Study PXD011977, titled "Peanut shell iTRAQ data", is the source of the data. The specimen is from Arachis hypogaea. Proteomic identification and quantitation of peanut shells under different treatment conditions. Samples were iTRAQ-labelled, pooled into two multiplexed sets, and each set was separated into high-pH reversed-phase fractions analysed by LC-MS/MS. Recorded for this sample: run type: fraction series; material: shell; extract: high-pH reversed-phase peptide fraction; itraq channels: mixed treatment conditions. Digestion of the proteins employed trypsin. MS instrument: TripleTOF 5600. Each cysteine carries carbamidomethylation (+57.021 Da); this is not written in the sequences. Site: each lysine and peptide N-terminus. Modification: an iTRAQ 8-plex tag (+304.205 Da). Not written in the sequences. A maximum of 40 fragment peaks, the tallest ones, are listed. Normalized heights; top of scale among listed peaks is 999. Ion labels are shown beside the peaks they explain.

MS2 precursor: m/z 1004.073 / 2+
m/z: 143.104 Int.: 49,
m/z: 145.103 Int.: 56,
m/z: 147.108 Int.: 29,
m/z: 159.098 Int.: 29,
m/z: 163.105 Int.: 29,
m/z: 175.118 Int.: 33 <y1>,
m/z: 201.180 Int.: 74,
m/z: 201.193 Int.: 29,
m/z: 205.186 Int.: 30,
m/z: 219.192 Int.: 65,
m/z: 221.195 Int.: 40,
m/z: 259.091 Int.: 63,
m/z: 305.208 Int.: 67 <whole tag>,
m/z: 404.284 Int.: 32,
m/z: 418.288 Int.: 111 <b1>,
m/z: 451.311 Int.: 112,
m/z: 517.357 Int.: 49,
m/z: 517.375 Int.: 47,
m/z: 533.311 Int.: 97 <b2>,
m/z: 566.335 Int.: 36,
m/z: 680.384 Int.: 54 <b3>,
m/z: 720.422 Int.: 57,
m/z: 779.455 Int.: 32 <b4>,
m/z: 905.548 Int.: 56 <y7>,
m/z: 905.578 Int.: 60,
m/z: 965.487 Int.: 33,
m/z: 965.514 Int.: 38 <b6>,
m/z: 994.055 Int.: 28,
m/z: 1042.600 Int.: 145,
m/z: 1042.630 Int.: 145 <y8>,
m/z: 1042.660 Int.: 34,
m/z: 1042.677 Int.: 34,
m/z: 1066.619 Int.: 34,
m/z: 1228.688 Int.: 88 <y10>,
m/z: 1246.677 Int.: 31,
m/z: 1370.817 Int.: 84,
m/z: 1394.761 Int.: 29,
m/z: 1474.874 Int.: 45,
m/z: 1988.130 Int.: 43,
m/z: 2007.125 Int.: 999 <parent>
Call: IDFVADHPFLFLIR 0.90
Molecular formula: C91[13C]7H147N22[15N]O22; Monoisotopic mass: 2006.1296 Da; Explained intensity: 55%; Precursor neutral mass: 2006.131 Da